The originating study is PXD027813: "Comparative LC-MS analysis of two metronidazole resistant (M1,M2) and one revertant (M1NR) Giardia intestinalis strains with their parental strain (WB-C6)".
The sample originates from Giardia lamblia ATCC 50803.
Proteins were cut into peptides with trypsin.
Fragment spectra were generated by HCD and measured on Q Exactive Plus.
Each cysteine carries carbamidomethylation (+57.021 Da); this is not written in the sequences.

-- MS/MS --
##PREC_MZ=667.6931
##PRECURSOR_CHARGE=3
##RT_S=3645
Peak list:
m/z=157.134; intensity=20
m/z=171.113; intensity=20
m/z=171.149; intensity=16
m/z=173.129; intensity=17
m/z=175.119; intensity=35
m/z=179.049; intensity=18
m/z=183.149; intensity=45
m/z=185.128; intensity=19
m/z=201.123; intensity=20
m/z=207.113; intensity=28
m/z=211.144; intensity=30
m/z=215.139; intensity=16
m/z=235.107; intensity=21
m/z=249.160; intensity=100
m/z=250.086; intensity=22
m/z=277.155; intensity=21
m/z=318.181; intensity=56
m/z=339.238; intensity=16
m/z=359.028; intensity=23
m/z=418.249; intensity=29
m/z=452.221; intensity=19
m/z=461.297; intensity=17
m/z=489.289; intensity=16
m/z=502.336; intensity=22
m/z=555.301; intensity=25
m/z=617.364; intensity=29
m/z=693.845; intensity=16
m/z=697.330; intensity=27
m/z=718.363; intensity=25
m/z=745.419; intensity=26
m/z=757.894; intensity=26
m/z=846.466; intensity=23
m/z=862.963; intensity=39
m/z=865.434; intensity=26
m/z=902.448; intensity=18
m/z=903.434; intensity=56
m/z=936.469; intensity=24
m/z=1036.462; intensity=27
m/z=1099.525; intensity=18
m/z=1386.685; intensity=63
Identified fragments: y1 (175.119), y4 (502.336), y5 (617.364), y6 (745.419), y7 (846.466), y13 (1386.685), y13²⁺ (693.845), y14²⁺ (757.894), y16²⁺ (862.963), b2 (277.155), a2 (249.160), int. PIK (339.238)
Putative peptide: LYPIKPAEDGATQDTLIR
Assignment confidence: 0.90
Mass error: -0.2 ppm
Explained intensity: 37%
Species: Giardia intestinalis
Precursor neutral mass: 2000.057 Da
Termini: one end was not made by the enzyme
Order taken from the database: L1-Y2, P3-I4, P6-A11, T15-I17